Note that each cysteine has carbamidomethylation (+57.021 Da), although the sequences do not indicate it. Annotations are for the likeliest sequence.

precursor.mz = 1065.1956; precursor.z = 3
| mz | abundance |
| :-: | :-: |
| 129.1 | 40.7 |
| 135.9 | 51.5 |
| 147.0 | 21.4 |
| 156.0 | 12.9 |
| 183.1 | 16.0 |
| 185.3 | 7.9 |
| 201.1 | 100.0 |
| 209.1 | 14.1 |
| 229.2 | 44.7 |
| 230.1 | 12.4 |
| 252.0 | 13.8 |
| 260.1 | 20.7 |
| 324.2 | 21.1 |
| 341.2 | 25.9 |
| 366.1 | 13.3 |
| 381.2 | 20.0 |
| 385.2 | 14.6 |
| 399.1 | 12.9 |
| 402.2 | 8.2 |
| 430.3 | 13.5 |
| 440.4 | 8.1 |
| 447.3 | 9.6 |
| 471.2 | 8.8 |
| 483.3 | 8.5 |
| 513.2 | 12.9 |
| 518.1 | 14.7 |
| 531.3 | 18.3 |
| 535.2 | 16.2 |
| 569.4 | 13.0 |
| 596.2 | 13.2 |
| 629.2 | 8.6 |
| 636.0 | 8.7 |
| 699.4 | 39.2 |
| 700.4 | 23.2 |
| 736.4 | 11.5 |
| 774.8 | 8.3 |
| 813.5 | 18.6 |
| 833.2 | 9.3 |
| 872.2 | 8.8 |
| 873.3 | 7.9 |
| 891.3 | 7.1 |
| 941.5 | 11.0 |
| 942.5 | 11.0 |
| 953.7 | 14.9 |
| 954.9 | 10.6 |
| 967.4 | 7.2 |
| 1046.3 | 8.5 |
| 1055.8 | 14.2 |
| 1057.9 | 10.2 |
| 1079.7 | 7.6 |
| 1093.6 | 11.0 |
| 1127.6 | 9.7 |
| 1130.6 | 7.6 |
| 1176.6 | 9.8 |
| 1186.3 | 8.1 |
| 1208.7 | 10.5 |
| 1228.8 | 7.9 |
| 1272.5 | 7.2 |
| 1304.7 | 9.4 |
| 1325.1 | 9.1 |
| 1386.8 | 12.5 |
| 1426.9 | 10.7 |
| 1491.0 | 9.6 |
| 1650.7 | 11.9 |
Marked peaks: [(129.1, "y(1)-H2O"), (135.9, "immonium Y"), (147.0, "y(1)"), (201.1, "a(2)"), (229.2, "b(2)"), (260.1, "y(2)"), (324.2, "b(3)-H2O"), (341.2, "y(3)-H2O"), (381.2, "b(4)-H2O"), (399.1, "b(4)"), (430.3, "y(4)"), (471.2, "y(9)++"), (513.2, "y(5)-H2O"), (531.3, "y(5)"), (699.4, "y(7)"), (700.4, "y(7) 13C"), (774.8, "y(14)++"), (813.5, "y(8)"), (941.5, "y(9)"), (953.7, "y(18)++"), (1055.8, "y(10)"), (1176.6, "y(22)-H2O++"), (1325.1, "y(24)++"), (1426.9, "y(26)++")]
Likeliest peptide: EVIGFYDSVYDKGATYNTDNKNPATAVLK (0.99)
PTMs: none
Elemental formula: C143H217N35O48
Error: +1.1 ppm
Matched intensity: 58%
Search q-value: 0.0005
Species: Danio rerio
Measured neutral mass: 3192.565 Da

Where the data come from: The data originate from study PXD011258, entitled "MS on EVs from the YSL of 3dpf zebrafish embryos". The sample derives from Danio rerio. The peptides result from digestion with trypsin. How were the spectra acquired? On LTQ Orbitrap, using HCD. Fragment tolerance: 0.5 m/z.